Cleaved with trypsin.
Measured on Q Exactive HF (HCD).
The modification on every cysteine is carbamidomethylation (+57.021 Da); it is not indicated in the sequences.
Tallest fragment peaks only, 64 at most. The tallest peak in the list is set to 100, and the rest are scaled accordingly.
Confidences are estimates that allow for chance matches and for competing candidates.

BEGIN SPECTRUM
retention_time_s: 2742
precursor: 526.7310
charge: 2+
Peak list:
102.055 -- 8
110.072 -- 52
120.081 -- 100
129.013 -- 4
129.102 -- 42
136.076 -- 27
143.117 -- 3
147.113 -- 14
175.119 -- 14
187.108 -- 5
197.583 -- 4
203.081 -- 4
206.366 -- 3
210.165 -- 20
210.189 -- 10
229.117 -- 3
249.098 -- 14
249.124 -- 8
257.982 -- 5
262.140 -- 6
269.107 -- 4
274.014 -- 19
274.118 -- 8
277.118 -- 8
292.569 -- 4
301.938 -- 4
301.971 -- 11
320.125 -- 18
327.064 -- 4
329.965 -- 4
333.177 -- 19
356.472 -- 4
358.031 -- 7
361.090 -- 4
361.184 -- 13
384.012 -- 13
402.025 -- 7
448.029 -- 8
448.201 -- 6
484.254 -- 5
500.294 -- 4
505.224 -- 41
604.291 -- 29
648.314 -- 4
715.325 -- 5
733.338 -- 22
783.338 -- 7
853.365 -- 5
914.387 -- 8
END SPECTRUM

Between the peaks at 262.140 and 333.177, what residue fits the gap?
With a residue mass of 71.037, alanine (A) matches the gap of 71.037.

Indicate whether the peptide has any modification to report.
Yes; deamidation on N7.

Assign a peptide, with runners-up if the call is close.
DGFEVGN(+0.98)ADK
Assignment confidence: 99%

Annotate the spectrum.
- 147.113: y1
- 262.140: y2
- 333.177: y3
- 448.201: y4
- 505.224: y5
- 604.291: y6
- 733.338: y7
- 320.125: b3
- 129.102: y1-H2O
- 715.325: y7-H2O
- 229.117: int(EV)
- 249.124: int(FE-CO)
- 277.118: int(FE)
- 102.055: imm. E
- 120.081: imm. F

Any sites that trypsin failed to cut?
Missed cleavages: none.

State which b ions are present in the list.
b3.